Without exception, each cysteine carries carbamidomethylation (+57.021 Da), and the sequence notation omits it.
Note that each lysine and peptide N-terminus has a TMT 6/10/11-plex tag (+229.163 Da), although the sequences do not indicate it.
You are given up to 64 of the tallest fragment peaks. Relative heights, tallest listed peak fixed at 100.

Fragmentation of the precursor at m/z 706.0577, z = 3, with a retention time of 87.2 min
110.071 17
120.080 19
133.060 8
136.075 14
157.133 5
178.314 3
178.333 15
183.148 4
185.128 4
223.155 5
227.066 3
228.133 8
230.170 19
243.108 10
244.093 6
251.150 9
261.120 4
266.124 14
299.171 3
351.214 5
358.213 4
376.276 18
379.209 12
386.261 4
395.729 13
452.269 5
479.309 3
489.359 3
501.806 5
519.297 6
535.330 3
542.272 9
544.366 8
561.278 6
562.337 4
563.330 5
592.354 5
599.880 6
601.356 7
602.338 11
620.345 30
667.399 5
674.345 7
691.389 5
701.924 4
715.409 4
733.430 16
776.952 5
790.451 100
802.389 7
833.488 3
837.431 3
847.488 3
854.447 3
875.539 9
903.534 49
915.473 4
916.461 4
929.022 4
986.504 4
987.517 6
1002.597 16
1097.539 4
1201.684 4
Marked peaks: 133.060 -> y1 +N | 261.120 -> y2 +Q | 802.389 -> y7 | 915.473 -> y8 +L | 986.504 -> y9 +A | 519.297 -> b3 +STT | 620.345 -> b4 +T | 733.430 -> b5 +I | 790.451 -> b6 +G | 903.534 -> b7 +L | 1002.597 -> b8 +V | 1201.684 -> b10 +QA | 243.108 -> y2-H2O | 244.093 -> y2-NH3 | 1097.539 -> y10-NH3 | 602.338 -> b4-H2O | 715.409 -> b5-H2O | 592.354 -> a4 | 875.539 -> a7 | 157.133 -> internal AL-CO | 185.128 -> internal AL | 223.155 -> internal HL-CO | 228.133 -> internal VQ | 251.150 -> internal HL | 266.124 -> internal GAH | 299.171 -> internal VQA | 379.209 -> internal LGAH | 542.272 -> internal HLYQ | 110.071 -> Imm-H | 136.075 -> Imm-Y | 230.170 -> intact tag
Best match: STTTIGLVQALGAHLYQN - 99%
Calculated mass: 2115.1527 Da
Bonds covered: 11 of 17
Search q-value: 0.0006
Protein match: C-1-tetrahydrofolate synthase, cytoplasmic (MTHFD1, P11586)
Position in protein: 387-404
Observed mass: 2115.151 Da
Peptide ends: one end was not made by the enzyme
Residues whose order the peaks leave open: S1-T3, G12-Y16

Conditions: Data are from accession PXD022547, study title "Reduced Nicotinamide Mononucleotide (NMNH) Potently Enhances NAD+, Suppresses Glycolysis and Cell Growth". In terms of species, the sample is from Homo sapiens. Conditions of this sample: material: cultured cells. Digest: trypsin. Instrument = Orbitrap Fusion Lumos; fragmentation = HCD.